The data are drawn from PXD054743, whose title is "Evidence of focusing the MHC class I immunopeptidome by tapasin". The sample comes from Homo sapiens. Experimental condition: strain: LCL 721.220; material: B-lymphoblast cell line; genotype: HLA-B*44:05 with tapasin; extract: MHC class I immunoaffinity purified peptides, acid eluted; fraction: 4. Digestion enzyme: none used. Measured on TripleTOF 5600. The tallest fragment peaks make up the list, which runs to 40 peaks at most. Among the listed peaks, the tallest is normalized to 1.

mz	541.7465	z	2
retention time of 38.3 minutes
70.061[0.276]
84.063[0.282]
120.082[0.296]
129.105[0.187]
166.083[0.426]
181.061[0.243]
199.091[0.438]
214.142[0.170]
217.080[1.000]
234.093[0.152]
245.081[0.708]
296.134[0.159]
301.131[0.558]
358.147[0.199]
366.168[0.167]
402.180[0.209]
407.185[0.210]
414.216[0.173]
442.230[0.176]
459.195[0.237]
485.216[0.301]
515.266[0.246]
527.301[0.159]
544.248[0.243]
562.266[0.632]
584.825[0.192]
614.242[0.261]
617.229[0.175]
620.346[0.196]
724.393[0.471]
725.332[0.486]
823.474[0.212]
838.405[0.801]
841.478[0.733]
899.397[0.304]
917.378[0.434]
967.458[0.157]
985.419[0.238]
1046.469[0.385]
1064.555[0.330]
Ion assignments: a_2 at 217.080, y_7 at 838.405, b_2 at 245.081, y_5 at 562.266, int YH at 301.131, y_6 at 725.332, y_1 at 166.083, b_8-H2O at 899.397, immonium F at 120.082, int IYHT at 515.266, y_5-H2O at 544.248, b_8²⁺ at 459.195, y_4-H2O at 407.185, int YHT at 402.180, int IYH at 414.216, y_8 at 967.458
Call: DEIYHTGTF
Estimated probability: 0.99
Modifications: none; Molecular formula: C49H67N11O17; Calculated mass: 1081.4716 Da; Matched intensity: 51%; Bonds covered: 5 of 8; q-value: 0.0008; Protein: Lon protease homolog, mitochondrial (LONP1, P36776); Species: Homo sapiens; Precursor neutral mass: 1081.478 Da; Order not shown by the fragments: H5-T8